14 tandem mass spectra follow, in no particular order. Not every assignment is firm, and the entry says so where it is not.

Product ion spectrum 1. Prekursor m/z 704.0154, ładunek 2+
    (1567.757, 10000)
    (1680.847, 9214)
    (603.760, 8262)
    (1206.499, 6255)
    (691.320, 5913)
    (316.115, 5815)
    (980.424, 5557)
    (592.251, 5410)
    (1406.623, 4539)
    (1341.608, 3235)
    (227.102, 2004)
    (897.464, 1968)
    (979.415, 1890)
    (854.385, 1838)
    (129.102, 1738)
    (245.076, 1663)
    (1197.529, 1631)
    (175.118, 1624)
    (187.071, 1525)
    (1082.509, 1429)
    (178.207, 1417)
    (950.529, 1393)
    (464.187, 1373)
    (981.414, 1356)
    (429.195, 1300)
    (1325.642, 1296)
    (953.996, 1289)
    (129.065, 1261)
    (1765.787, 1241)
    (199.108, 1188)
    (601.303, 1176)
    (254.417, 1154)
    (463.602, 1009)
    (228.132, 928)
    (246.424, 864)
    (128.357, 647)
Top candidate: unknown

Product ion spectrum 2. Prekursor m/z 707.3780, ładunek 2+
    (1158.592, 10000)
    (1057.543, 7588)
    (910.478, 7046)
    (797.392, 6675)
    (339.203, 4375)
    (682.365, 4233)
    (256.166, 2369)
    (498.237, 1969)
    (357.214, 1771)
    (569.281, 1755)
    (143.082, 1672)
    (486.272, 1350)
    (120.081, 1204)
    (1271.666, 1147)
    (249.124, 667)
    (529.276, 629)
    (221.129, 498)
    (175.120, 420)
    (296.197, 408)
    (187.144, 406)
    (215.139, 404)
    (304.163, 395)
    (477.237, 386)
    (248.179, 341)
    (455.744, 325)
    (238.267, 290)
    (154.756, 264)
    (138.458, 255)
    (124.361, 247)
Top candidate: no confident match

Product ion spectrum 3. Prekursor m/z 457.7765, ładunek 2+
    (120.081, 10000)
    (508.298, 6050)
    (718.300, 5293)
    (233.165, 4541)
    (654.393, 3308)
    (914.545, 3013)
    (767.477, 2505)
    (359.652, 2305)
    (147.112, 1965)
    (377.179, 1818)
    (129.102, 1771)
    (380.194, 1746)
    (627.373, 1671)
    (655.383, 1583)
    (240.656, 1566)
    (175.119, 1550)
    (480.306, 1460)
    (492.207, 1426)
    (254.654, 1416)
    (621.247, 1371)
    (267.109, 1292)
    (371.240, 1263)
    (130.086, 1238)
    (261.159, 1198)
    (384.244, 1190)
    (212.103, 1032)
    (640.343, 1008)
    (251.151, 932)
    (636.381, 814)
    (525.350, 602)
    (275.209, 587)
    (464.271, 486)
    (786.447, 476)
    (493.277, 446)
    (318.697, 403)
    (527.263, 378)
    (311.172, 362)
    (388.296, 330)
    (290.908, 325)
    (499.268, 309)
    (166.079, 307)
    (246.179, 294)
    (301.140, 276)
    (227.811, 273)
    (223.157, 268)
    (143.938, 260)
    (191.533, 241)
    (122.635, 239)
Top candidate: FLEHLKK
Confidence in the match: 0.95
Also possible: none close
Formula: C44H71N11O10; Matched intensity: 54%; Cleavages seen: 6 of 6; Organism: Trichoplusia ni
Ions assigned:
* 120.08 = Imm-F
* 233.17 = a2+
* 654.39 = y5+
* 914.55 = precursor+
* 767.48 = y6+
* 147.11 = y1+
* 129.10 = y1-H2O+
* 380.19 = internal-LEH
* 267.11 = internal-EH
* 130.09 = y1-NH3+
* 261.16 = b2+
* 384.24 = y6++
* 640.34 = b5+
* 251.15 = internal-HL
* 636.38 = y5-H2O+
* 525.35 = y4+
* 275.21 = y2+
* 493.28 = internal-LEHL
* 318.70 = y5-H2O++
* 527.26 = b4+
* 388.30 = y3+
* 499.27 = a4+
* 223.16 = internal-HL-CO

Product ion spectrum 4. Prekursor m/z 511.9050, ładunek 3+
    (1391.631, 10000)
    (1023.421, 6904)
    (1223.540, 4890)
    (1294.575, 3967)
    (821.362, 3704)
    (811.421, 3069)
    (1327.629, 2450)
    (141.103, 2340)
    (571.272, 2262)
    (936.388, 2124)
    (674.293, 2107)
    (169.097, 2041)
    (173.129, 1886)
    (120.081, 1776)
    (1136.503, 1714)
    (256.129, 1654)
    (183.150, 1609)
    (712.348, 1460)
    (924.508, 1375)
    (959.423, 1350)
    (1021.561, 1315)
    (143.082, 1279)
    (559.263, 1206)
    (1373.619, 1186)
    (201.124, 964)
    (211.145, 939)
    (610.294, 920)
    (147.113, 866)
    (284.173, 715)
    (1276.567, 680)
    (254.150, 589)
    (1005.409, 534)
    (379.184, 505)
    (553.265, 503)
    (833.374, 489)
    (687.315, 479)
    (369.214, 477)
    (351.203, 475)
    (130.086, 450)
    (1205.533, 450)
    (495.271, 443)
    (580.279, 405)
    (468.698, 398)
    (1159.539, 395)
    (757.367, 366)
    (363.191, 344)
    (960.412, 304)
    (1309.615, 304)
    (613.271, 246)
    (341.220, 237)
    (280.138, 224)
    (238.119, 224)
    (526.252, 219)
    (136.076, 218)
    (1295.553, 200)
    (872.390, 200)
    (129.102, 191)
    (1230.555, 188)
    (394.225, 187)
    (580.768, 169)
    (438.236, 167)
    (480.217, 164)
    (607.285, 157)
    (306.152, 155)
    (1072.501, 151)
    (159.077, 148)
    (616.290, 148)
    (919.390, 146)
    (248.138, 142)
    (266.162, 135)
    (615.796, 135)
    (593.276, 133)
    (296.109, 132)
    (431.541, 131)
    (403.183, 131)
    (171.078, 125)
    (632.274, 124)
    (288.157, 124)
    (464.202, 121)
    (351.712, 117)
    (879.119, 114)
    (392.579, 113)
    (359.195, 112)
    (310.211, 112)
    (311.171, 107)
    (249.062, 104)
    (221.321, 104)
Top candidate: no confident match

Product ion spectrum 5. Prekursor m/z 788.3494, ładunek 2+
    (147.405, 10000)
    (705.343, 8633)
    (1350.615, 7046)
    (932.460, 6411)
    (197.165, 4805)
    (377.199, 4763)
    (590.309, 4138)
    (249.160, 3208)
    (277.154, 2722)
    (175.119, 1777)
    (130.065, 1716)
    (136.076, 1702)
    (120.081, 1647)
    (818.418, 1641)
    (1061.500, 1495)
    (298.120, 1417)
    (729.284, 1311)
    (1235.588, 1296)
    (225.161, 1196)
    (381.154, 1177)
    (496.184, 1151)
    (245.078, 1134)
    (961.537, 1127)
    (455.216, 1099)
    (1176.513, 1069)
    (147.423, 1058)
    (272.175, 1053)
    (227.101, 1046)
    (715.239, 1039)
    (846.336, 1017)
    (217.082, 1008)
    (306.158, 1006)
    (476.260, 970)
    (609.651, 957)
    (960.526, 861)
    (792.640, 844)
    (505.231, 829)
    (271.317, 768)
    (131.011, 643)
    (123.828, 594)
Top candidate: unknown

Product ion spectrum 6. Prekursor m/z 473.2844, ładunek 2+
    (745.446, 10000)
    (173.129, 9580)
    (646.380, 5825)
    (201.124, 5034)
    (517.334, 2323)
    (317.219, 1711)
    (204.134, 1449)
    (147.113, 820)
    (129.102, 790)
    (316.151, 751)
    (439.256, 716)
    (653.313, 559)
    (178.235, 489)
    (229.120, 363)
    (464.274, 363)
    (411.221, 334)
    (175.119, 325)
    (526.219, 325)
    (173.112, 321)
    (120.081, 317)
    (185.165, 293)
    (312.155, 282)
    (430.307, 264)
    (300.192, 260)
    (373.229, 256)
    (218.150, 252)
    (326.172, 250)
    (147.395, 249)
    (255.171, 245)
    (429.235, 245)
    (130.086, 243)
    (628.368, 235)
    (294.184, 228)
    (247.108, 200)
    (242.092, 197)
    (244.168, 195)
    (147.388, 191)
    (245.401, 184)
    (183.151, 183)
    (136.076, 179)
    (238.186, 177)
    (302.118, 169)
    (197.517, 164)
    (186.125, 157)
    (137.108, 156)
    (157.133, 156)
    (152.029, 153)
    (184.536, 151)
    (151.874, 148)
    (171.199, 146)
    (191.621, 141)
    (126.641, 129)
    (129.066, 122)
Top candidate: SLVESILGK
Confidence in the match: 0.98
Also possible: none close
Formula: C42H76N10O14; Matched intensity: 83%; Cleavages seen: 7 of 8; Organism: Trichoplusia ni
Ions assigned:
* 745.45 = y7+
* 173.13 = a2+
* 646.38 = y6+
* 201.12 = b2+
* 517.33 = y5+
* 317.22 = y3+
* 204.13 = y2+
* 147.11 = y1+
* 129.10 = y1-H2O+
* 316.15 = internal-VES
* 229.12 = internal-VE
* 411.22 = b4-H2O+
* 430.31 = y4+
* 300.19 = b3+
* 373.23 = y7++
* 429.24 = b4+
* 130.09 = y1-NH3+
* 628.37 = y6-H2O+
* 186.13 = y2-H2O+

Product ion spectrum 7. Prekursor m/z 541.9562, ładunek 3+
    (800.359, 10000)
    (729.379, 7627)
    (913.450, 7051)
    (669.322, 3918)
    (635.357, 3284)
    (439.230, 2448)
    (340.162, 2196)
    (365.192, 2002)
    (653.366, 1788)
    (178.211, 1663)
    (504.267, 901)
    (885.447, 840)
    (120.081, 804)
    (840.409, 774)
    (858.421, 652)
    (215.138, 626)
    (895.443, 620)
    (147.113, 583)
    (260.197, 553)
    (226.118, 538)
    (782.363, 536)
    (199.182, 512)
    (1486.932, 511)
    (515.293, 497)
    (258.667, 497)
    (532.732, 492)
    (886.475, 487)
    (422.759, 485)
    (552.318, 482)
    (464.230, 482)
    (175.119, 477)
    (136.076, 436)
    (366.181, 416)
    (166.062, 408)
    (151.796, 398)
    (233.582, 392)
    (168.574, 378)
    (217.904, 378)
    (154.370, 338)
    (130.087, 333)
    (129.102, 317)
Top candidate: unassigned

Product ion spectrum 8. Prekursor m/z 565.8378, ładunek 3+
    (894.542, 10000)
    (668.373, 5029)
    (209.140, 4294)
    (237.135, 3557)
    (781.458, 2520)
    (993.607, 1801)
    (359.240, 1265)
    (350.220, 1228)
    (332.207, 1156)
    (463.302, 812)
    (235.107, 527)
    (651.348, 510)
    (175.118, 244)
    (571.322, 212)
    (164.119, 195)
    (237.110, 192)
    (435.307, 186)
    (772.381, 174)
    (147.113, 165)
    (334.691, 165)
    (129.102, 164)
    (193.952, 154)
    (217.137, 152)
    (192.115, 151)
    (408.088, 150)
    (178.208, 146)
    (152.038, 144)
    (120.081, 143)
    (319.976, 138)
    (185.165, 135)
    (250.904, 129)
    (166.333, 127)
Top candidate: no reliable match

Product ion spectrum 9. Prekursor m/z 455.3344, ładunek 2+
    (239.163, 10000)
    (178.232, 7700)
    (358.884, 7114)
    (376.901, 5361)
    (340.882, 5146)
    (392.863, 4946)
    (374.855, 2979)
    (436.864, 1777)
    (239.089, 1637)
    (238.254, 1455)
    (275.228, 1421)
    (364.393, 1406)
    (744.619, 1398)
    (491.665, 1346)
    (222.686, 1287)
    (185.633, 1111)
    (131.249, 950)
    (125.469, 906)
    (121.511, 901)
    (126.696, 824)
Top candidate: no confident match

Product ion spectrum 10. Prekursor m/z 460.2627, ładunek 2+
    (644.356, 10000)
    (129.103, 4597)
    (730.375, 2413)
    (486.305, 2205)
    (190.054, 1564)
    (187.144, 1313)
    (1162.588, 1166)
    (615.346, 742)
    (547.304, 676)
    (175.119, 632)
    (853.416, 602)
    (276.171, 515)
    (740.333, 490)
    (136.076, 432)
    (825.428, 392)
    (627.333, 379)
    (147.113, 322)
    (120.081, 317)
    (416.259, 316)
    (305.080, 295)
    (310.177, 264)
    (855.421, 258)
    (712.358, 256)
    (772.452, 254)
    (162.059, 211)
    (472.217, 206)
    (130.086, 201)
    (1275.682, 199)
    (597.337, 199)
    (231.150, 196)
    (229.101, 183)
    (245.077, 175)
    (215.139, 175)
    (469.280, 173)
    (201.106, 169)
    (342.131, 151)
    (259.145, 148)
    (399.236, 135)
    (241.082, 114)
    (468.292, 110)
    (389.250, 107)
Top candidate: FKPMLQR
Confidence in the match: 0.90
Also possible: none close
Formula: C42H70N12O9S; Matched intensity: 41%; Cleavages seen: 5 of 6
Ions assigned:
* 644.36 = y5+
* 547.30 = y4+
* 175.12 = y1+
* 276.17 = b2+
* 627.33 = y5-NH3+
* 120.08 = Imm-F
* 416.26 = y3+
* 772.45 = y6+
* 229.10 = internal-PM
* 201.11 = internal-PM-CO
* 259.15 = b2-NH3+
* 399.24 = y3-NH3+

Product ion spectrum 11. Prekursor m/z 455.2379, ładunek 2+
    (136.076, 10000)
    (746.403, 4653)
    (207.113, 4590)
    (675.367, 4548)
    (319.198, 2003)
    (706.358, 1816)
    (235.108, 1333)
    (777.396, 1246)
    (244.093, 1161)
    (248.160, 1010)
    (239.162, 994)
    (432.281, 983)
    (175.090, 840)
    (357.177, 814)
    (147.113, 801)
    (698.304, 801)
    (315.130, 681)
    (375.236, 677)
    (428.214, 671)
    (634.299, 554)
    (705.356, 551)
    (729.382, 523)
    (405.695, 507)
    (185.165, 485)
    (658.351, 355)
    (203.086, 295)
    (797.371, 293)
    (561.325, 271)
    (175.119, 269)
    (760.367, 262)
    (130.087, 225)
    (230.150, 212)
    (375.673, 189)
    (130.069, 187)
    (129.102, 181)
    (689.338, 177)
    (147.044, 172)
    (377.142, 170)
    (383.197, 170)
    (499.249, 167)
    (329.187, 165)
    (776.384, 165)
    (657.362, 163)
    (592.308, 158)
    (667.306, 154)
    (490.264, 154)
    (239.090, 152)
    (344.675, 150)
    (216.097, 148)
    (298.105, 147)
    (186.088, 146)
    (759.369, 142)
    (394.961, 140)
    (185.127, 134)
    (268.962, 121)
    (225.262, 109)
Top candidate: YANEIATK
Confidence in the match: 0.99
Also possible: none close
Formula: C40H64N10O14; Matched intensity: 73%; Cleavages seen: 7 of 7; Organism: Trichoplusia ni
Ions assigned:
* 136.08 = Imm-Y
* 746.40 = y7+
* 207.11 = a2+
* 675.37 = y6+
* 319.20 = y3+
* 235.11 = b2+
* 244.09 = internal-NE
* 248.16 = y2+
* 432.28 = y4+
* 357.18 = internal-NEI
* 147.11 = y1+
* 315.13 = internal-ANE
* 428.21 = internal-ANEI
* 729.38 = y7-NH3+
* 561.33 = y5+
* 130.09 = y1-NH3+
* 230.15 = y2-H2O+
* 129.10 = y1-H2O+
* 657.36 = y6-H2O+
* 216.10 = internal-NE-CO
* 186.09 = internal-AN
* 185.13 = internal-IA

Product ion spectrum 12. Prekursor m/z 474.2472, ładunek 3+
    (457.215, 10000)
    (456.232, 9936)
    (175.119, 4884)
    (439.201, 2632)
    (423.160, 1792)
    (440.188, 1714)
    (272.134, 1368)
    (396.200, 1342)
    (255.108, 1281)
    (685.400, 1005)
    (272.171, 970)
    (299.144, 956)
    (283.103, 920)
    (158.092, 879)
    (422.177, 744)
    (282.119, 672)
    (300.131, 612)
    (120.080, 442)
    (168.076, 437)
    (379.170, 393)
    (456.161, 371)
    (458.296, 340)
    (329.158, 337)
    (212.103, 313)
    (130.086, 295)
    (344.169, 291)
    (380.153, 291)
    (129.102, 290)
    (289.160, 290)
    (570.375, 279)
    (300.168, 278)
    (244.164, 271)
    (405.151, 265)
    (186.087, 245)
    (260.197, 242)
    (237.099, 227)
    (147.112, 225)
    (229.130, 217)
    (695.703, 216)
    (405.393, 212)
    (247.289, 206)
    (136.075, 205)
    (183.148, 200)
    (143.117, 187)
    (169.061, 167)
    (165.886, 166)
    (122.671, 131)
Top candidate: not identified

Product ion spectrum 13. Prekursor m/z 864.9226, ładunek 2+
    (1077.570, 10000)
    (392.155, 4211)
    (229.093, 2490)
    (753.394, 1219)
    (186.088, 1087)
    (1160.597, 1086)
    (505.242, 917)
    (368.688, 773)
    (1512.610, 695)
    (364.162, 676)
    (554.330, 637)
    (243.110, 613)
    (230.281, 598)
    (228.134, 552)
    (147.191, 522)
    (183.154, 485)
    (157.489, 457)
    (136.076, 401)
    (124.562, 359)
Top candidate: none found

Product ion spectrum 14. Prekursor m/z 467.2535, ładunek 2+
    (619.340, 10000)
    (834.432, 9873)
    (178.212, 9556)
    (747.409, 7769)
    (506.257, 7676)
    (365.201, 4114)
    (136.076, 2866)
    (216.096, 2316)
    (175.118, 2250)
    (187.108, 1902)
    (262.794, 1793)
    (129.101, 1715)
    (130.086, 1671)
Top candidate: VSQLTTER
Confidence in the match: 0.95
Also possible: none close
Formula: C38H68N12O15; Matched intensity: 60%; Cleavages seen: 5 of 7
Ions assigned:
* 619.34 = y5+
* 834.43 = y7+
* 506.26 = y4+
* 365.20 = y6-H2O++
* 216.10 = internal-SQ
* 175.12 = y1+
* 187.11 = b2+

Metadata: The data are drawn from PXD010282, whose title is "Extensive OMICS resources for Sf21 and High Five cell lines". The study's record names Spodoptera frugiperda and Trichoplusia ni. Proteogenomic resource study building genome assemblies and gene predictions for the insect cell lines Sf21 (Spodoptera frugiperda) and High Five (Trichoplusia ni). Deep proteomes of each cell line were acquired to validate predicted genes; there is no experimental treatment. The sample was digested using trypsin. These are deconvoluted peaks, so an ion of higher charge, the precursor included, can appear at its 1+ m/z.